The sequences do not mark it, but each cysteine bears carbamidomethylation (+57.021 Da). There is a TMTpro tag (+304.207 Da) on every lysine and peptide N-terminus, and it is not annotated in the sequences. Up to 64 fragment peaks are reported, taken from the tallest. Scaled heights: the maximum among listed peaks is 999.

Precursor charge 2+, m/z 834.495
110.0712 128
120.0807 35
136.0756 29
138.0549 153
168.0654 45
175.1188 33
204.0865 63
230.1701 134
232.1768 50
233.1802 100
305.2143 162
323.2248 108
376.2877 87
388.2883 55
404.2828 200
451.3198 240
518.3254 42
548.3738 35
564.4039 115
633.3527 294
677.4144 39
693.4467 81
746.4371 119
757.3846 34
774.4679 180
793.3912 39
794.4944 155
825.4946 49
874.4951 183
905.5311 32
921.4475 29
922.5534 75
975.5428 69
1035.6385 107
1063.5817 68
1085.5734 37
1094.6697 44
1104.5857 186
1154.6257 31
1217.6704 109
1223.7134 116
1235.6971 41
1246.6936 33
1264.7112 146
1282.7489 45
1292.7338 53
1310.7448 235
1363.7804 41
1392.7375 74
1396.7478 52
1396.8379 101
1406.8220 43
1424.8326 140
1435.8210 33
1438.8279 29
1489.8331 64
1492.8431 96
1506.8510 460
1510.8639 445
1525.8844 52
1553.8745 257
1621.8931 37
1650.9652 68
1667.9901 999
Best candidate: VNDLQTELK
Estimated confidence: very strong
Molecular formula: C61[13C]14H128N14[15N]4O23 | Calculated monoisotopic mass: 1666.9751 Da | Cleavages seen: 8 of 8 | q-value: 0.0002 | Source protein: Serine/threonine-protein kinase LMTK2 (Lmtk2, D3ZBH5) | Protein positions: 735-743 | Neutral mass: 1666.975 Da
Marked peaks:
451.3198	y1 +K
564.4039	y2 +L
693.4467	y3 +E
794.4944	y4 +T
922.5534	y5 +Q
1035.6385	y6 +L
1264.7112	y8 +ND
404.2828	b1 +V
518.3254	b2 +N
633.3527	b3 +D
746.4371	b4 +L
874.4951	b5 +Q
975.5428	b6 +T
1104.5857	b7 +E
1217.6704	b8 +L
905.5311	y5-NH3
1246.6936	y8-H2O
376.2877	a1
825.4946	p-H2O 2+
1667.9901	p
305.2143	intact tag

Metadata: Taxonomy: Rattus norvegicus. Experimental condition: material: hippocampus; time: aged (70 weeks old at start); tmt mix: ethanol gavage and water gavage rats; fraction: 24. Digestion: trypsin. Acquisition was done on Q Exactive HF.